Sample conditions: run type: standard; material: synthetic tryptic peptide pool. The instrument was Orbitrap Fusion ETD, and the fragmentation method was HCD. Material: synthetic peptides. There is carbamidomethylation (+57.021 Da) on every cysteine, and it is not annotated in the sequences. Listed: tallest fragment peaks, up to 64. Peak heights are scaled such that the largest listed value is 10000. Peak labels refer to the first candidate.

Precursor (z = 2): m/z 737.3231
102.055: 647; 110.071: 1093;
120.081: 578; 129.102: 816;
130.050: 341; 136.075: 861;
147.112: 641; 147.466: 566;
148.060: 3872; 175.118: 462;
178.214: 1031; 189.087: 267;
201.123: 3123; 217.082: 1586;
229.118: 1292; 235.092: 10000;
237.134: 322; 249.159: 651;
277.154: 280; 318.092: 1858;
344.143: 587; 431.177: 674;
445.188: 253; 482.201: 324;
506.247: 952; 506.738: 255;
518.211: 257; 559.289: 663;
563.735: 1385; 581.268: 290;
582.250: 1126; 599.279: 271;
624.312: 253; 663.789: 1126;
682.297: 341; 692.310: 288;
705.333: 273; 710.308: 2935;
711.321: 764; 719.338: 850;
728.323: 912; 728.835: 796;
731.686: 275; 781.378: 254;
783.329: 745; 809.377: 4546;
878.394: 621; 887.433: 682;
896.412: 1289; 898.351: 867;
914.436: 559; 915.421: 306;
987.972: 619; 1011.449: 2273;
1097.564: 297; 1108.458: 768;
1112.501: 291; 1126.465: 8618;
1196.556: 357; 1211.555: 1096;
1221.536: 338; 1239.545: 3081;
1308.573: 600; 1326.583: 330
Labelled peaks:
ion	m/z
y1 +E	148.060
y2 +S	235.092
b2 +DL	229.118
b3 +D	344.143
b4 +T	445.188
b5 +H	582.250
b6 +Q	710.308
b7 +V	809.377
b8 +S	896.412
b10 +DD	1126.465
b10^2	563.735
b11 +L	1239.545
b12 +S	1326.583
b12^2	663.789
y1-H2O	130.050
y2-H2O	217.082
b8-H2O	878.394
b10-H2O	1108.458
b11-H2O	1221.536
b12-H2O	1308.573
a2	201.123
a7	781.378
a11	1211.555
p-H2O^2	728.323
internal-SDD	318.092
internal-SDDL	431.177
internal-DTHQ	482.201
E immonium	102.055
H immonium	110.071
b6+i	711.321
p-H2O^2+i	728.835
ID: DLDTHQVSDDLSE
Confidence: almost certain
Molecular formula: C59H92N16O28
Monoisotopic mass: 1472.6267 Da
Precursor error: +3.4 ppm
Share of listed intensity explained: 75%
Bonds covered: 10 of 12
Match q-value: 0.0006
Cleavage: one end was not made by the enzyme